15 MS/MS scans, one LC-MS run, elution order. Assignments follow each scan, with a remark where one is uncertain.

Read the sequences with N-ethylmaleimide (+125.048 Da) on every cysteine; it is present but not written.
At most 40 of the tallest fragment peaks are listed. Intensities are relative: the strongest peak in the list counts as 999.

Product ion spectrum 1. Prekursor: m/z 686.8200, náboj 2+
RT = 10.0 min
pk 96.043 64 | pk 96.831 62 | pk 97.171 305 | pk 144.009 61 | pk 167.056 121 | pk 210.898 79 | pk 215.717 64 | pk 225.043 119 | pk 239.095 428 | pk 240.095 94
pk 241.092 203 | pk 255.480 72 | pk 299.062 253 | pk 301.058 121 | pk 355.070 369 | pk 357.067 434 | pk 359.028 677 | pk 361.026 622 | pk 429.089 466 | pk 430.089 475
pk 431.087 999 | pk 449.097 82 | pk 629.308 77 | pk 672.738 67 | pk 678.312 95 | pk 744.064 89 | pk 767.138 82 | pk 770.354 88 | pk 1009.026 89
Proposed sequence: DKFTHHNSSSGR [0.60]
Peak annotations: 629.308 is b5, 678.312 is precursor-NH3++

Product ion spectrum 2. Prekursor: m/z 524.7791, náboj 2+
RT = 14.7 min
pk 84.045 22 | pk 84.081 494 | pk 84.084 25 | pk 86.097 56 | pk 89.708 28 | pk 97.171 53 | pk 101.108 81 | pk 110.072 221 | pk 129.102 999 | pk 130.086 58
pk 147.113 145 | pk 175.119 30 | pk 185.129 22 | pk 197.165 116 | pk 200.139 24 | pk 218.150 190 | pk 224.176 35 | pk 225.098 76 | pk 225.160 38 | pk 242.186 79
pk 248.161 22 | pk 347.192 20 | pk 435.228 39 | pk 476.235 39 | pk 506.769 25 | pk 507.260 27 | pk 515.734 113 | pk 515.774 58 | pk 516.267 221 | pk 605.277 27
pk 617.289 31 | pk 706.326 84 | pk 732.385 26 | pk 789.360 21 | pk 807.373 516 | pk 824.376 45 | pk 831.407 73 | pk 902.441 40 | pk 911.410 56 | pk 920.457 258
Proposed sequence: KITTEEEAK [0.99]
Intensity explained: 79%; Cleavages seen: 8 of 8; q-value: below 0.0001
Peak annotations: 84.045 is Imm-E-H2O, 84.081 is Imm-K-NH3, 86.097 is Imm-L/I, 101.108 is a1, 129.102 is y1-H2O, 130.086 is y1-NH3, 147.113 is y1, 200.139 is y2-H2O, 218.150 is y2, 224.176 is b2-H2O, 225.160 is b2-NH3, 242.186 is b2, 347.192 is y3, 476.235 is y4, 515.774 is precursor-H2O++, 516.267 is precursor-NH3++, 605.277 is y5, 706.326 is y6, 789.360 is y7-H2O, 807.373 is y7, 831.407 is b7, 902.441 is b8, 920.457 is y8

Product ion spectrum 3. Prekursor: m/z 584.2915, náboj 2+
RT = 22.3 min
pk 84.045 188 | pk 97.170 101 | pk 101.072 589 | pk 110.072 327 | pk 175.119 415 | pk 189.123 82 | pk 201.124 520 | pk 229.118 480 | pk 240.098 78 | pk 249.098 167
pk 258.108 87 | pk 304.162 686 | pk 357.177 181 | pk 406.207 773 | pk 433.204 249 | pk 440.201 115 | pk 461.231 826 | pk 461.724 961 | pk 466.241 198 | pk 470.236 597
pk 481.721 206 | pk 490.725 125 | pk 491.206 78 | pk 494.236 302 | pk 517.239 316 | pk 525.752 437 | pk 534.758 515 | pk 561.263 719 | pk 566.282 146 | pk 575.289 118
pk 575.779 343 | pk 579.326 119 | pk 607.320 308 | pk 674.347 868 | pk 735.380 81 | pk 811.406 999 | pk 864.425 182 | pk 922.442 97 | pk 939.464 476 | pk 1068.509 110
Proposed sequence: VEQHLQEER [0.99]
Intensity explained: 91%; Cleavages seen: 8 of 8; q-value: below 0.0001; Organism: Drosophila melanogaster
Peak annotations: 84.045 is Imm-E-H2O, 101.072 is Imm-Q, 110.072 is Imm-H, 175.119 is y1, 201.124 is a2, 229.118 is b2, 240.098 is int. EQ-H2O, 258.108 is int. EQ, 304.162 is y2, 357.177 is b3, 406.207 is y6++, 433.204 is y3, 461.231 is y7-H2O++, 461.724 is y7-NH3++, 466.241 is a4, 470.236 is y7++, 494.236 is b4, 525.752 is y8-H2O++, 534.758 is y8++, 561.263 is y4, 575.289 is precursor-H2O++, 575.779 is precursor-NH3++, 579.326 is a5, 607.320 is b5, 674.347 is y5, 735.380 is b6, 811.406 is y6, 864.425 is b7, 922.442 is y7-NH3, 939.464 is y7, 1068.509 is y8

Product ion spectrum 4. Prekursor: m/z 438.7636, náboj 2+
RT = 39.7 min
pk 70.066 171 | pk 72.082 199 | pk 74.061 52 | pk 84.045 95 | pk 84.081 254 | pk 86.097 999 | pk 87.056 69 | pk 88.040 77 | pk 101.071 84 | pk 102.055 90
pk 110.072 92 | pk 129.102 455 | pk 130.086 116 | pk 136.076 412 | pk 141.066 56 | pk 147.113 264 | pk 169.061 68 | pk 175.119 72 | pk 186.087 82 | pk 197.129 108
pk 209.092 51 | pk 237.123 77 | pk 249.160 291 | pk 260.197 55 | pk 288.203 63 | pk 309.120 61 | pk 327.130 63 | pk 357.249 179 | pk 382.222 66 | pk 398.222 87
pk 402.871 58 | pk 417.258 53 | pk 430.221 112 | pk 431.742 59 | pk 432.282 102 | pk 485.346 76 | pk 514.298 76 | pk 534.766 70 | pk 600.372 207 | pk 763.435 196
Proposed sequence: LYDKPLK [0.99]
Intensity explained: 66%; Cleavages seen: 6 of 6; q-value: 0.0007; Organism: Drosophila melanogaster
Peak annotations: 70.066 is Imm-P, 84.081 is Imm-K-NH3, 86.097 is Imm-L/I, 88.040 is Imm-D, 129.102 is y1-H2O, 130.086 is y1-NH3, 136.076 is Imm-Y, 147.113 is y1, 249.160 is a2, 260.197 is y2, 357.249 is y3, 382.222 is y6++, 485.346 is y4, 600.372 is y5, 763.435 is y6

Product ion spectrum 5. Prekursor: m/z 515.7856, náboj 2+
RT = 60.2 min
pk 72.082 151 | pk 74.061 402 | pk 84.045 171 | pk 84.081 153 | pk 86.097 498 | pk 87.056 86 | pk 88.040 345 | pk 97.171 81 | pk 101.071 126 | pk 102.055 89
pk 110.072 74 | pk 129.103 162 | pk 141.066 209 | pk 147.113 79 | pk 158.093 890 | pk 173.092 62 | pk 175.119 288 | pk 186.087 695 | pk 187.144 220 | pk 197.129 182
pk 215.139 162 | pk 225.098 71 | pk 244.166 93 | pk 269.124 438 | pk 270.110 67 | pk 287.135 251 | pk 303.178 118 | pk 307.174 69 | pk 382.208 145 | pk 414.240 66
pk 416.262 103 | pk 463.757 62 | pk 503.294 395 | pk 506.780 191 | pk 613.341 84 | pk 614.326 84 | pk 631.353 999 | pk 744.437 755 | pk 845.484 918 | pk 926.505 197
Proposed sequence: NATIQSLQR [0.99]
Intensity explained: 83%; Cleavages seen: 7 of 8; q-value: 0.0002; Organism: Drosophila melanogaster
Peak annotations: 74.061 is Imm-T, 84.045 is Imm-Q-NH3, 86.097 is Imm-L/I, 87.056 is a1, 101.071 is Imm-Q, 158.093 is a2, 173.092 is int. AT, 175.119 is y1, 186.087 is b2, 187.144 is int. TI-CO, 197.129 is int. TI-H2O, 215.139 is int. TI, 269.124 is b3-H2O, 270.110 is b3-NH3, 287.135 is b3, 303.178 is y2, 307.174 is y5-H2O++, 382.208 is b4-H2O, 414.240 is y7-H2O++, 416.262 is y3, 503.294 is y4, 506.780 is precursor-H2O++, 613.341 is y5-H2O, 614.326 is y5-NH3, 631.353 is y5, 744.437 is y6, 845.484 is y7

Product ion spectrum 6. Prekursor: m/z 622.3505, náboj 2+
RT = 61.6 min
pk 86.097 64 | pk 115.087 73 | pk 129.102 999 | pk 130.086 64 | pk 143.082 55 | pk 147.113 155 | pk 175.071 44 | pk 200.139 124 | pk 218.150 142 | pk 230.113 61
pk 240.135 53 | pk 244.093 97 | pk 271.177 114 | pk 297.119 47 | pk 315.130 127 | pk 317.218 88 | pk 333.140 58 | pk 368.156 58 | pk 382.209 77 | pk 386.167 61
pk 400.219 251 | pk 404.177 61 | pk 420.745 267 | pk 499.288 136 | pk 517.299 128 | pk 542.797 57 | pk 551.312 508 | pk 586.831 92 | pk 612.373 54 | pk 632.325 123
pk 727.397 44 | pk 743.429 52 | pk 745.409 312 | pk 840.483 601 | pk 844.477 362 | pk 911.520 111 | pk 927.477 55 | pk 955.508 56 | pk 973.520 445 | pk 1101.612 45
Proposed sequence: AAKEVIDAEVAK [0.99]
Intensity explained: 73%; Cleavages seen: 10 of 11; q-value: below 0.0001
Peak annotations: 86.097 is Imm-L/I, 115.087 is a2, 129.102 is y1-H2O, 130.086 is y1-NH3, 143.082 is b2, 147.113 is y1, 200.139 is y2-H2O, 218.150 is y2, 271.177 is b3, 317.218 is y3, 382.209 is b4-H2O, 400.219 is b4, 499.288 is b5, 517.299 is y5, 542.797 is y10-NH3++, 551.312 is y10++, 586.831 is y11++, 612.373 is b6, 632.325 is y6, 727.397 is b7, 745.409 is y7, 844.477 is y8, 927.477 is b9, 955.508 is y9-H2O, 973.520 is y9, 1101.612 is y10

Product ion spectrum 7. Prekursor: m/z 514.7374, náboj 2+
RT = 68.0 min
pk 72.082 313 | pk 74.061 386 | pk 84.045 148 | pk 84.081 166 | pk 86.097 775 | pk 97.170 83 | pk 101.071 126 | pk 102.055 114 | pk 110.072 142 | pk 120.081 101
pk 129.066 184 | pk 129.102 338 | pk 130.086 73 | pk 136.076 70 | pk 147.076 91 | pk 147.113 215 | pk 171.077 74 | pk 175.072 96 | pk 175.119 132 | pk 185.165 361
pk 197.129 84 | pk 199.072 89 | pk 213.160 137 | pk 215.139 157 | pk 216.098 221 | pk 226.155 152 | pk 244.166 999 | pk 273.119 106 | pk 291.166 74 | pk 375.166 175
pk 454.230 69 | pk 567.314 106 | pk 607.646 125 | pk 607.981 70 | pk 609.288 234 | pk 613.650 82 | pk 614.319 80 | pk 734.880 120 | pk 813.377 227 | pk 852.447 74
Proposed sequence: TNGFSYDPK [0.99]
Intensity explained: 46%; Cleavages seen: 5 of 8; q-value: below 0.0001; Organism: Drosophila melanogaster
Peak annotations: 74.061 is a1, 84.081 is Imm-K-NH3, 120.081 is Imm-F, 129.102 is y1-H2O, 130.086 is y1-NH3, 136.076 is Imm-Y, 147.113 is y1, 199.072 is b2-NH3, 216.098 is b2, 226.155 is y2-H2O, 244.166 is y2, 273.119 is b3, 609.288 is y5, 813.377 is y7

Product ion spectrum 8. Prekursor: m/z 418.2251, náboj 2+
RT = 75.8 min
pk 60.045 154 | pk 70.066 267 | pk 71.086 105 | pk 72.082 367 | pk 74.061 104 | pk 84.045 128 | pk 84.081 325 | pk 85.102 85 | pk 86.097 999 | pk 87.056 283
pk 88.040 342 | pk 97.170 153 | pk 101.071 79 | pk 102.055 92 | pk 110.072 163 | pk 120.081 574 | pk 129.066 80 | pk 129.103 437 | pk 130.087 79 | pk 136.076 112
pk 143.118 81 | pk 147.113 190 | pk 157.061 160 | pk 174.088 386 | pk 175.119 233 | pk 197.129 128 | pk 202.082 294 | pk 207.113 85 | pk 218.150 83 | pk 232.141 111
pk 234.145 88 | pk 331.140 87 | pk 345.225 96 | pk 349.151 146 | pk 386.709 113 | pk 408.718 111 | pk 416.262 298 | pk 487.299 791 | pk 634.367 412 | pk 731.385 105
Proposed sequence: NSFAALGR [0.99]
Intensity explained: 55%; Cleavages seen: 6 of 7; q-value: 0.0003; Organism: Drosophila melanogaster
Peak annotations: 60.045 is Imm-S, 86.097 is Imm-L/I, 87.056 is a1, 120.081 is Imm-F, 174.088 is a2, 175.119 is y1, 202.082 is b2, 232.141 is y2, 331.140 is b3-H2O, 345.225 is y3, 349.151 is b3, 416.262 is y4, 487.299 is y5, 634.367 is y6

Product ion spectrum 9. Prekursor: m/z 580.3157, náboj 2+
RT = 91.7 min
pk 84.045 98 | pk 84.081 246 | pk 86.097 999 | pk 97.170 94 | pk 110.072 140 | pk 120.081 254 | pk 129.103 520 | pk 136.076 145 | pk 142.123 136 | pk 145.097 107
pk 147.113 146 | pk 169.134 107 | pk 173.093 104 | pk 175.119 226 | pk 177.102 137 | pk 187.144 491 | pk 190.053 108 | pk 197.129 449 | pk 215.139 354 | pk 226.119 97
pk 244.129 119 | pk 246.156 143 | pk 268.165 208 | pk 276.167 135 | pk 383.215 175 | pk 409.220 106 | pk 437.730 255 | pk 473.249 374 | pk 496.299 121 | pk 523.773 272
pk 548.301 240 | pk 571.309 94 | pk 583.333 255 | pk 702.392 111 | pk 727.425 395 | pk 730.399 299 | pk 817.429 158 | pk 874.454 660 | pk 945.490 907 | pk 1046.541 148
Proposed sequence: LTAGSFSLHAR [0.99]
Intensity explained: 72%; Cleavages seen: 10 of 10; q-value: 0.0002
Peak annotations: 86.097 is Imm-L/I, 110.072 is Imm-H, 120.081 is Imm-F, 145.097 is int. TA-CO, 173.093 is int. TA, 175.119 is y1, 187.144 is a2, 197.129 is b2-H2O, 215.139 is b2, 246.156 is y2, 268.165 is b3-H2O, 383.215 is y3, 409.220 is y7++, 437.730 is y8++, 473.249 is y9++, 496.299 is y4, 523.773 is y10++, 571.309 is precursor-H2O++, 583.333 is y5, 730.399 is y6, 817.429 is y7, 874.454 is y8, 945.490 is y9, 1046.541 is y10

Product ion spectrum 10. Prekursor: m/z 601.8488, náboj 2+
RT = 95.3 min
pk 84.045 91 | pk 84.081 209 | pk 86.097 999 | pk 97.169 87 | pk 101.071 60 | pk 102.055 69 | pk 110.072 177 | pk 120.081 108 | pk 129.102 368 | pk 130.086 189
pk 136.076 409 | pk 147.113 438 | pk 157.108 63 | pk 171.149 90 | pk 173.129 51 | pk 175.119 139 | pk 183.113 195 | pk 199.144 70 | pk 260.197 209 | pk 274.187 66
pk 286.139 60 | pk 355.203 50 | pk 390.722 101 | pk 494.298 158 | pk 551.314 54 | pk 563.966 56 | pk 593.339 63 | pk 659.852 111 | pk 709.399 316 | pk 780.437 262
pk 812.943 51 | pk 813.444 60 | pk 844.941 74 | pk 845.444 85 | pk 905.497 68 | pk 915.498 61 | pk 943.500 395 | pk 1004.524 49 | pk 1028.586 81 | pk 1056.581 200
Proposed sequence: RQPVIDAYIK [0.90]
Intensity explained: 71%; Cleavages seen: 4 of 9; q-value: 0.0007
Peak annotations: 84.045 is Imm-Q-NH3, 84.081 is Imm-K-NH3, 86.097 is Imm-L/I, 101.071 is Imm-Q, 129.102 is y1-H2O, 130.086 is y1-NH3, 136.076 is Imm-Y, 147.113 is y1, 260.197 is y2, 355.203 is b6++, 390.722 is b7++, 494.298 is y4, 593.339 is precursor-NH3++, 709.399 is b6, 780.437 is b7, 943.500 is b8, 1028.586 is y9-H2O, 1056.581 is b9

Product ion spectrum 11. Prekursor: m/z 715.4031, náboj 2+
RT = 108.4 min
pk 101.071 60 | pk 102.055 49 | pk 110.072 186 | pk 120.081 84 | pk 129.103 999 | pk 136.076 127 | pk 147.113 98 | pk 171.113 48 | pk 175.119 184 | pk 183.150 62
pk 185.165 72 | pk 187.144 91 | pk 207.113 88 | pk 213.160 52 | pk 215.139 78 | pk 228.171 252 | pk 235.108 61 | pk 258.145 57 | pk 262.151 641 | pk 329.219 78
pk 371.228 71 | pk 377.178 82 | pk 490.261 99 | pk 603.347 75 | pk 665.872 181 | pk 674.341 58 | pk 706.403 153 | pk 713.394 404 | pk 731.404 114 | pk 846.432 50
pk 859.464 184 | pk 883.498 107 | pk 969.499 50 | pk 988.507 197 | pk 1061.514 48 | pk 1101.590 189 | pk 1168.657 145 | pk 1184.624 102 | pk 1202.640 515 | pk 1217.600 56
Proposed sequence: VKTLEQQIIDSR [0.99]
Intensity explained: 62%; Cleavages seen: 11 of 11; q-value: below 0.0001
Peak annotations: 101.071 is Imm-Q, 102.055 is Imm-E, 175.119 is y1, 187.144 is int. TL-CO, 215.139 is int. TL, 228.171 is b2, 262.151 is y2, 329.219 is b3, 377.178 is y3, 490.261 is y4, 603.347 is y5, 665.872 is y11++, 706.403 is precursor-H2O++, 713.394 is y6-H2O, 731.404 is y6, 859.464 is y7, 988.507 is y8, 1101.590 is y9, 1168.657 is b10, 1184.624 is y10-H2O, 1202.640 is y10

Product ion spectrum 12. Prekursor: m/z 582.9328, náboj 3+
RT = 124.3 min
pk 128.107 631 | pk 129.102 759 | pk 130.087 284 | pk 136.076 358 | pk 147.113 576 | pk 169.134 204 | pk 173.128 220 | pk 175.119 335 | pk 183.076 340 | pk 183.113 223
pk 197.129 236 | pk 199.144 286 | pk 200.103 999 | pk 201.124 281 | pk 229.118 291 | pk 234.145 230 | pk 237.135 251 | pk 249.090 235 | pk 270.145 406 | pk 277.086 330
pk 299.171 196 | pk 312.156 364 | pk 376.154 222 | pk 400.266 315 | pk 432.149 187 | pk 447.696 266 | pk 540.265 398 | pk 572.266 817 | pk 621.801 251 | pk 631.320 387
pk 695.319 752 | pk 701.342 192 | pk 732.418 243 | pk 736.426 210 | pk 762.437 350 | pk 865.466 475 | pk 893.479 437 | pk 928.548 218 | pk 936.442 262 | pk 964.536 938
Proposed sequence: M[+15.9949]EVEVPDVHPFEM[+15.9949]R [0.90]
Intensity explained: 27%; Cleavages seen: 6 of 13; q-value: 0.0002; Organism: Drosophila melanogaster
Peak annotations: 175.119 is y1, 249.090 is a2, 277.086 is b2, 312.156 is b3-CH4SO, 376.154 is b3, 540.265 is y9-CH4SO++, 572.266 is y9++, 621.801 is y10++, 631.320 is y5-CH4SO, 695.319 is y5

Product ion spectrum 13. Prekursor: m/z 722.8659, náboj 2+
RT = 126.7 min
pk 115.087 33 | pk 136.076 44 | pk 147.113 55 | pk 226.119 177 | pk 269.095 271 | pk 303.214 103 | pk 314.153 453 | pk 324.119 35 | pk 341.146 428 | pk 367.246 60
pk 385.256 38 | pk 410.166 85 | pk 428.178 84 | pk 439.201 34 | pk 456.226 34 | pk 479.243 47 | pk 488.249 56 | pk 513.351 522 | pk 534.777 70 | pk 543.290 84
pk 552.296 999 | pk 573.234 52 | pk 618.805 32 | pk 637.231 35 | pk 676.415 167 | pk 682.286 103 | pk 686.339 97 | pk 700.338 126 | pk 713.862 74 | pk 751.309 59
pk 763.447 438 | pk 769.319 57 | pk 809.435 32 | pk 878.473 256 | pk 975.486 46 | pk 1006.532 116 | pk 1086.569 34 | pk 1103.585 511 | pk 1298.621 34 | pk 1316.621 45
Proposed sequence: CLPQDSYPIRK [0.99]
Intensity explained: 81%; Cleavages seen: 8 of 10; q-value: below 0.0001; Organism: Drosophila melanogaster
Peak annotations: 136.076 is Imm-Y, 147.113 is y1, 226.119 is int. PQ, 303.214 is y2, 314.153 is a2, 341.146 is int. PQD, 367.246 is int. PIR, 428.178 is int. PQDS, 439.201 is b3, 513.351 is y4, 543.290 is y9-H2O++, 552.296 is y9++, 676.415 is y5, 682.286 is b5, 713.862 is precursor-H2O++, 751.309 is b6-H2O, 763.447 is y6, 769.319 is b6, 878.473 is y7, 1006.532 is y8, 1086.569 is y9-NH3, 1103.585 is y9, 1298.621 is b10

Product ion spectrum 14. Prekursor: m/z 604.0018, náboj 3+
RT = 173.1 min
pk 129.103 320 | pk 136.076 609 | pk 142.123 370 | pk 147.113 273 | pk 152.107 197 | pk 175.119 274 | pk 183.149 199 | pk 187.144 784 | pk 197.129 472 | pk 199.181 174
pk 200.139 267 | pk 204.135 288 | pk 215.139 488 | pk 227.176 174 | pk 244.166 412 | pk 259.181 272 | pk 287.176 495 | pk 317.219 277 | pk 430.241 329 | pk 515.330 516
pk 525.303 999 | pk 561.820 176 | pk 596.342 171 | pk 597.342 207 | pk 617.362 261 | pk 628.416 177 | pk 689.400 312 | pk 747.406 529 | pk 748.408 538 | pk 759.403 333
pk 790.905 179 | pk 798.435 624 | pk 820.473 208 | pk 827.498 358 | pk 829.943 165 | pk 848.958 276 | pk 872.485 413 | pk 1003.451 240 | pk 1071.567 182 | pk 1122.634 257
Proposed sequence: LTSMALAHLLYAPPSPK [0.99]
Intensity explained: 54%; Cleavages seen: 11 of 16; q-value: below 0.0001; Organism: Drosophila melanogaster
Peak annotations: 129.103 is y1-H2O, 136.076 is Imm-Y, 147.113 is y1, 187.144 is a2, 197.129 is b2-H2O, 199.181 is int. LL-CO, 215.139 is b2, 227.176 is int. LL, 244.166 is y2, 525.303 is y5, 561.820 is y10++, 596.342 is y6, 597.342 is y11++, 689.400 is y13++, 759.403 is y7, 798.435 is y15++, 848.958 is y16++, 872.485 is y8, 1122.634 is y10

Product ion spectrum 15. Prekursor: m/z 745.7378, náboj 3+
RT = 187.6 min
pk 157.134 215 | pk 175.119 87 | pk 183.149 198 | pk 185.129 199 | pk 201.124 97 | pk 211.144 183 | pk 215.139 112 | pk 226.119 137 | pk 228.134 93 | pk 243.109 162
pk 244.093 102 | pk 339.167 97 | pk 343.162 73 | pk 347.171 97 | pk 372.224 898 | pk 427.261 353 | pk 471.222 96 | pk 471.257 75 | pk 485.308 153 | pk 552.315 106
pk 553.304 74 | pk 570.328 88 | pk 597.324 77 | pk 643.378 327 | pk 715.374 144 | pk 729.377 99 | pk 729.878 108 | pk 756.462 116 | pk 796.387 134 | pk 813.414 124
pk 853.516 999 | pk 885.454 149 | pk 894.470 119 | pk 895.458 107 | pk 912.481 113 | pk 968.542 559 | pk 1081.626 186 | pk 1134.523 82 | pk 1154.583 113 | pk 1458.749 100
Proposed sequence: ALANTVDQVNQLDPLSALPQK [0.99]
Intensity explained: 84%; Cleavages seen: 12 of 20; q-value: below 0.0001; Organism: Drosophila melanogaster
Peak annotations: 157.134 is a2, 183.149 is int. PL-CO, 185.129 is b2, 201.124 is int. TV, 211.144 is int. PL, 226.119 is int. PQ, 228.134 is int. QV, 243.109 is int. NQ, 244.093 is int. DQ, 343.162 is int. VDQ, 372.224 is y3, 427.261 is y8++, 471.222 is int. NQLD, 471.257 is b5, 485.308 is y4, 552.315 is b6-H2O, 553.304 is b6-NH3, 570.328 is b6, 643.378 is y6, 756.462 is y7, 796.387 is b8-NH3, 813.414 is b8, 853.516 is y8, 894.470 is b9-H2O, 895.458 is b9-NH3, 912.481 is b9, 968.542 is y9, 1081.626 is y10, 1154.583 is b11

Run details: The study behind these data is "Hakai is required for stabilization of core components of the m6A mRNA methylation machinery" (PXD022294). Derived from Drosophila melanogaster. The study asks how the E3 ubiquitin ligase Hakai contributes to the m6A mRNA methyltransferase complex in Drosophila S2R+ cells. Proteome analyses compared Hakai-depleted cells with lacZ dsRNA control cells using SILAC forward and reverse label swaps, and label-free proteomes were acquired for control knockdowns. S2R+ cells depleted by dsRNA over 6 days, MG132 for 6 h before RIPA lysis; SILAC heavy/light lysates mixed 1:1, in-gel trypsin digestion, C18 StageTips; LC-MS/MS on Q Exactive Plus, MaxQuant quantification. Experimental condition: strain: S2R+; material: cells; genotype: control knockdown (lacZ dsRNA). The proteins had been digested by trypsin. The spectra come from Q Exactive Plus, and fragmentation was by HCD.